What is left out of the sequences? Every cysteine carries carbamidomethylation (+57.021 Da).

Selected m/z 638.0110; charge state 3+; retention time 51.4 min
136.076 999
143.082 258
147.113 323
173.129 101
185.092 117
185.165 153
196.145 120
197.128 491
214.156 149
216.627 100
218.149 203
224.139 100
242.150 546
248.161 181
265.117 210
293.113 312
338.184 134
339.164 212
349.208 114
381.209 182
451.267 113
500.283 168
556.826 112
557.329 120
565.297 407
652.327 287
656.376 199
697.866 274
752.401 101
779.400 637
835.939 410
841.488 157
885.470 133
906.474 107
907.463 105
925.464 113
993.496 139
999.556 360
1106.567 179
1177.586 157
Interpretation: AAVLYADRVTTVSPSYAK
ID confidence: almost certain
Modified residues: none
Elemental formula: C86H138N22O27
Monoisotopic mass: 1911.0102 Da
Error: +0.5 ppm
Cleavages seen: 9 of 17
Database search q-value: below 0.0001
Protein match: Glycogen synthase (glgA, Q8CWX0)
Observed mass: 1911.011 Da
Order not fixed by the main ion series: A6-V12, P14-S15
Ions assigned: [(136.076, "Imm-Y"), (779.400, "y14++"), (242.150, "b3"), (835.939, "y15++"), (565.297, "y5"), (147.113, "y1"), (652.327, "y6"), (697.866, "y13++"), (143.082, "b2"), (218.149, "y2"), (381.209, "y3"), (500.283, "b5-H2O"), (214.156, "a3"), (885.470, "y16++"), (185.092, "int(SP)"), (224.139, "b3-H2O")]

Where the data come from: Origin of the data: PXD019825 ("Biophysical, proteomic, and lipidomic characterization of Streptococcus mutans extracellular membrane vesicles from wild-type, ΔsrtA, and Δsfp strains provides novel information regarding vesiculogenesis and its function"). The biological source of the sample is Streptococcus mutans serotype C. Experimental condition: material: cytoplasmic membrane; medium: Terleckyj defined medium; genotype: srtA deletion. The protease used was trypsin. For these measurements the instrument was Q Exactive HF.